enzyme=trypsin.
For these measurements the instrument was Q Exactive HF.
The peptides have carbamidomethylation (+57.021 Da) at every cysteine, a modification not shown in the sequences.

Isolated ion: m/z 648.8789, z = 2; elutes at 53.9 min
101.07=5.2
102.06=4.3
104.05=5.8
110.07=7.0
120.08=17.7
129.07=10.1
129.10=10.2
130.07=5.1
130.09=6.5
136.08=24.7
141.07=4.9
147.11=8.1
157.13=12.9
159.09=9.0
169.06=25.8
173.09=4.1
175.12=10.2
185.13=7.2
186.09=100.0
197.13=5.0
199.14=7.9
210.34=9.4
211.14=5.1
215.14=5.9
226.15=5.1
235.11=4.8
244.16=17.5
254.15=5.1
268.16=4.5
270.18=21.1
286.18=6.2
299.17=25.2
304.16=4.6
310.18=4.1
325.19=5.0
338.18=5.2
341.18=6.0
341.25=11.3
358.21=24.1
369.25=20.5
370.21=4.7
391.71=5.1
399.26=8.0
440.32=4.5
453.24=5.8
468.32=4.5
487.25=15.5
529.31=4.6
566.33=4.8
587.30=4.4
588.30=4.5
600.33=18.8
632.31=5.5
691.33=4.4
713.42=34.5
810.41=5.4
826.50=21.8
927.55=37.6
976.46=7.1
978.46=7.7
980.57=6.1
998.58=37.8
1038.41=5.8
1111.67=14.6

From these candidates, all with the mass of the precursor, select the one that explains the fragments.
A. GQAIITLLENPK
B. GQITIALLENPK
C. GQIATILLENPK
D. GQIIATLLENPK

The answer is GQIATILLENPK, option C. Looking at matched b and y ions, we get 10 for A, 10 for B, 13 for C and 10 for D.

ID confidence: 99%
What each peak is:
101.07 immonium Q
102.06 immonium E
129.10 y1-H2O
130.09 y1-NH3
147.11 y1
157.13 internal IA-CO
169.06 b2-NH3
173.09 internal AT
185.13 internal IA
186.09 b2
197.13 internal TI-H2O
215.14 internal TI
226.15 y2-H2O
244.16 y2
268.16 internal IAT-H2O
286.18 internal IAT
299.17 b3
341.18 y3-NH3
358.21 y3
370.21 b4
399.26 internal IATI
453.24 b5-H2O
487.25 y4
566.33 b6-H2O
600.33 y5
713.42 y6
826.50 y7
927.55 y8
980.57 y9-H2O
998.58 y9
1111.67 y10